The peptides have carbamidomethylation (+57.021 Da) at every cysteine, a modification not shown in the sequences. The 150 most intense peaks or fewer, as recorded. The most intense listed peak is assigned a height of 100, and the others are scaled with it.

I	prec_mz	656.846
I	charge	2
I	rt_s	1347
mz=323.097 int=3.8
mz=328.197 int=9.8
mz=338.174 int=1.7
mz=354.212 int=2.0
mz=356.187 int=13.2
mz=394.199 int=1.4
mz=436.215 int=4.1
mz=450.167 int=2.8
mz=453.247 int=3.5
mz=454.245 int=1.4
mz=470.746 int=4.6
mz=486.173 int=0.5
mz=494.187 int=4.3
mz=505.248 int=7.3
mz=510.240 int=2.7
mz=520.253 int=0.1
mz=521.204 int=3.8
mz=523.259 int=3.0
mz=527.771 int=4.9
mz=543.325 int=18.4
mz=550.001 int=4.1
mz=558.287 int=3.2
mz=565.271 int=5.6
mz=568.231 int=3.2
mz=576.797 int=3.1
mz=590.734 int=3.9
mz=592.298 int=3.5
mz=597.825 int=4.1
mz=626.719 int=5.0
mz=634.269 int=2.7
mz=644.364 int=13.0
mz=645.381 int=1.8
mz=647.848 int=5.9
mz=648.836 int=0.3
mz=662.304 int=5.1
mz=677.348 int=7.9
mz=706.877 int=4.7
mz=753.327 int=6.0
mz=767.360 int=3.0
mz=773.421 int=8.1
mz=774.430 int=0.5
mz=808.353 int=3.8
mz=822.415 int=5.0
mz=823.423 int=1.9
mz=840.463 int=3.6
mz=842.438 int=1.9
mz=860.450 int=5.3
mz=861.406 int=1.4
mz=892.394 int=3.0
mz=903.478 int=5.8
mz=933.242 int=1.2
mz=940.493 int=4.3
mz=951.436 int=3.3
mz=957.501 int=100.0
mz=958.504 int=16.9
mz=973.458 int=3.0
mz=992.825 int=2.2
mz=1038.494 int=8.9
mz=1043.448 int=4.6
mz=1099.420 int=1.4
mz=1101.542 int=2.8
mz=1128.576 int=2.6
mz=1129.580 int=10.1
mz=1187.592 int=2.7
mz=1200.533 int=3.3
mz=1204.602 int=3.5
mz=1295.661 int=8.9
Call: LAGNPSETPSLAR 99%
Explained intensity: 57%; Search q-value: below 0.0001; Protein match: DUF5683 domain-containing protein (SAMN05444388_101744, A0A1M6Q916); Species: Flavobacterium johnsoniae; Precursor neutral mass: 1311.677 Da; Order not fixed by the main ion series: L1-A2, G3-N4, P9-R13
Fragment matches: 957.501 = y9, 543.325 = y5, 958.504 = y9 isotope, 356.187 = b4, 644.364 = y6, 328.197 = a4, 773.421 = y7, 753.327 = b8-NH3, 647.848 = precursor-H2O²⁺, 860.450 = y8, 527.771 = y10-NH3²⁺, 470.746 = y9-NH3²⁺, 940.493 = y9-NH3, 436.215 = b5-NH3, 453.247 = b5, 523.259 = b6-NH3, 1128.576 = y11, 842.438 = y8-H2O, 774.430 = y7 isotope

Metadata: Species of origin: Flavobacterium johnsoniae. Enzyme used for proteolysis: trypsin. Acquisition instrument: timsTOF Pro.